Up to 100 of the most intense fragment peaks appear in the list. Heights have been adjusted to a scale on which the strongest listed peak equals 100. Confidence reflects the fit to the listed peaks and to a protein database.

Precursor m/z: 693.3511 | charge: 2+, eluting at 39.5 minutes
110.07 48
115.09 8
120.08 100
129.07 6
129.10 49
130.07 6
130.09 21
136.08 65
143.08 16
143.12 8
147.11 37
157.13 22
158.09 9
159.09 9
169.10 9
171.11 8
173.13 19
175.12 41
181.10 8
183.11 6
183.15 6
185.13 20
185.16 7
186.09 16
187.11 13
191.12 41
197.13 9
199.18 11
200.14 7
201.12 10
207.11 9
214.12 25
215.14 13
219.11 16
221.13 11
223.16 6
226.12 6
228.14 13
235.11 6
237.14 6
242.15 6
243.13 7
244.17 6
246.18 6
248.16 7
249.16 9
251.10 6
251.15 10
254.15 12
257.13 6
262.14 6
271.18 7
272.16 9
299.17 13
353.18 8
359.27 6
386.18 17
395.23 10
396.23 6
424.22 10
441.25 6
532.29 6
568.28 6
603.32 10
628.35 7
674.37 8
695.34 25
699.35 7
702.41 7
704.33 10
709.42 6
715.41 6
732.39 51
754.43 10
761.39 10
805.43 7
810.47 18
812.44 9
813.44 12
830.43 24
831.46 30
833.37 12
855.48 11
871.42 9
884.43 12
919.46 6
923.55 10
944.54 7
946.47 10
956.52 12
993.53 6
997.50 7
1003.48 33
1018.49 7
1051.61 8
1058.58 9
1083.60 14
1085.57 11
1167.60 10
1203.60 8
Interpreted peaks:
y1+: 147.11
y2+: 246.18
y3+: 359.27
y6+: 702.41
y8+: 993.53
y10+: 1167.60
b2+: 219.11
y1-H2O+: 129.10
y1-NH3+: 130.09
y7-NH3+: 813.44
a2+: 191.12
Imm-F: 120.08
Imm-Y: 136.08
Candidates: {"AFSSYQDEVLVK": "99%"}
Mods: none | Molecular formula: C63H96N14O21 | Theoretical neutral mass: 1384.6874 Da | Precursor error: +0.1 ppm | Matched intensity: 27% | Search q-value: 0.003 | Neutral mass: 1384.688 Da | Residues whose order the peaks leave open: A1-F2, Y5-Q6, D7-V9
Another precursor seems to contribute: AAALNIVPTSTGAAK [z=2] - b2+ 143.08, b3+ 214.12, b5+ 441.25, y8+ 732.39, y9+ 831.46, y10+ 944.54, y11+ 1058.58

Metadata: Cleaved with trypsin. MS2 fragmentation method: HCD.